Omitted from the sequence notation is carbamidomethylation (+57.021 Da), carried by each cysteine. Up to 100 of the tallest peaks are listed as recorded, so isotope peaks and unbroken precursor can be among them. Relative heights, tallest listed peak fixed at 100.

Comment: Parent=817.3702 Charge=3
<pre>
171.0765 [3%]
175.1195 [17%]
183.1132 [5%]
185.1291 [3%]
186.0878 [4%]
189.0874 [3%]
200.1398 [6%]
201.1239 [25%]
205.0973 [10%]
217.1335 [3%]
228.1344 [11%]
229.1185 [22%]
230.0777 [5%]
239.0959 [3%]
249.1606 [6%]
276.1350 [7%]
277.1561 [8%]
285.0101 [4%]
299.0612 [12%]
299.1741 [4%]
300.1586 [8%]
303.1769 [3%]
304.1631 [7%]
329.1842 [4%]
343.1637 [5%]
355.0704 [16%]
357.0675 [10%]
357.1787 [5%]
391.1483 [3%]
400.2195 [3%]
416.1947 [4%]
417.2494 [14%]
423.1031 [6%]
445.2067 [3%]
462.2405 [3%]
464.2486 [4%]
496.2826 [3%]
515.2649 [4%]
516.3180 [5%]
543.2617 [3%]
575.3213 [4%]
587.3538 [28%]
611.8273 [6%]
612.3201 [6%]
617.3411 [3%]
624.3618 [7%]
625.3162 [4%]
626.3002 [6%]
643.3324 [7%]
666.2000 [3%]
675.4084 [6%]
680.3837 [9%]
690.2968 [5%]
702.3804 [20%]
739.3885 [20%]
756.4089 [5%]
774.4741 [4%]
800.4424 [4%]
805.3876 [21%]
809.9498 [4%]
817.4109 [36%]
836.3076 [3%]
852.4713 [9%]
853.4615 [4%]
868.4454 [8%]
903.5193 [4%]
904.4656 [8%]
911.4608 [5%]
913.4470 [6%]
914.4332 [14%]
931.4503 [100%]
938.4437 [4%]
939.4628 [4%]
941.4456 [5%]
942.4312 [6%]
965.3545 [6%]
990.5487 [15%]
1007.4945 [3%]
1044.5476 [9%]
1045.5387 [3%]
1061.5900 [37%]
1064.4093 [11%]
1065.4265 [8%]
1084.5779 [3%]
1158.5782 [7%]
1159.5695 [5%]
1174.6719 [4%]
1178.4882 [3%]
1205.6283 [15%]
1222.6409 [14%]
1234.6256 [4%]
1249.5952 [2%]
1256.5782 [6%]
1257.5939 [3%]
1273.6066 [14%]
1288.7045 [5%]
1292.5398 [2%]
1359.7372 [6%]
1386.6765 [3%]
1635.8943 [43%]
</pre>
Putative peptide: DLAGWM[Oxidation]CDVLDNINDDAVIER 99%
PTMs: oxidation on M6
Chemical formula: C102H160N28O38S2
Calculated mass: 2449.0890 Da
Precursor mass error: -0.1 ppm
Bond coverage: 17 of 20
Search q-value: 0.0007
Neutral mass: 2449.089 Da
Annotation: 175.1195 -> y1; 185.1291 -> int. LA; 200.1398 -> int. NI-28; 201.1239 -> a2; 228.1344 -> int. NI; 229.1185 -> b2; 230.0777 -> int. DN; 300.1586 -> b3; 304.1631 -> y2; 329.1842 -> a4; 343.1637 -> int. LDN; 357.1787 -> b4; 391.1483 -> int. GWM[Oxidation]; 400.2195 -> y3-17; 417.2494 -> y3; 423.1031 -> int. M[Oxidation]CD; 515.2649 -> a5; 516.3180 -> y4; 543.2617 -> b5; 587.3538 -> y5; 626.3002 -> b6-64; 690.2968 -> b6; 702.3804 -> y6; 913.4470 -> y8-18; 914.4332 -> y8-17; 931.4503 -> y8; 965.3545 -> b8; 1044.5476 -> y9; 1064.4093 -> b9; 1158.5782 -> y10; 1256.5782 -> y11-17; 1273.6066 -> y11; 1292.5398 -> b11; 1386.6765 -> y12

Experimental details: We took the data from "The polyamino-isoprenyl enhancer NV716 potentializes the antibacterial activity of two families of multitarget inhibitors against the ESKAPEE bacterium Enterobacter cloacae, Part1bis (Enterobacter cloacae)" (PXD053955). The sample comes from Enterobacter cloacae. Sample conditions: strain: ATCC 23355; material: cell lysate; extract: streptavidin enrichment of click-labelled proteins. Digestion of the proteins employed trypsin. MS/MS acquired on Q Exactive Plus. Fragment peaks have been charge-reduced to 1+ wherever their charge could be determined.